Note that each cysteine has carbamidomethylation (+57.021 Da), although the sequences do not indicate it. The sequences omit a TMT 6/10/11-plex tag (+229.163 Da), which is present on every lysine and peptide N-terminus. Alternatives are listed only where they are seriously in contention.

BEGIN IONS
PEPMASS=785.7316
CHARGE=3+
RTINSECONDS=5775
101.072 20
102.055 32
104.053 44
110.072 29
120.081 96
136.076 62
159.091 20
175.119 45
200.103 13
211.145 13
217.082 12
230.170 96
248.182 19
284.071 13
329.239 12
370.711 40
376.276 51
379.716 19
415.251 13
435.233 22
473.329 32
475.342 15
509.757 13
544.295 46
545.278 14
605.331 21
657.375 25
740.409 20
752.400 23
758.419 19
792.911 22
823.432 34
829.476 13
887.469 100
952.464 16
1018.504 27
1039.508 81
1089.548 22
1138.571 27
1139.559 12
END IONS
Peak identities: 175.119 -> y1+ | 605.331 -> y5+ | 752.400 -> y6+ | 823.432 -> y7+ | 952.464 -> y8+ | 1039.508 -> y9+ | 1138.571 -> y10+ | 415.251 -> b2+ | 544.295 -> b3+ | 657.375 -> b4+ | 758.419 -> b5+ | 887.469 -> b6+ | 1018.504 -> b7+ | 1089.548 -> b8+ | 740.409 -> b5-H2O+ | 200.103 -> int(AQ) | 217.082 -> int(SE) | 101.072 -> imm(Q) | 102.055 -> imm(E) | 104.053 -> imm(M) | 120.081 -> imm(F) | 230.170 -> whole tag
Interpretation: GQELTEMAQVSEAFTETVR
Probability correct: 0.99
Alternatives: none close
Precursor error: +4.4 ppm
Bond coverage: 14 of 18
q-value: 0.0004
Species: Felis catus
Precursor neutral mass: 2354.173 Da

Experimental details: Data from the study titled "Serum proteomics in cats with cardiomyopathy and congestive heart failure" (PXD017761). Source organism: Felis catus. Sample conditions: material: serum. The peptides come from proteins digested with trypsin. Data were collected on Q Exactive.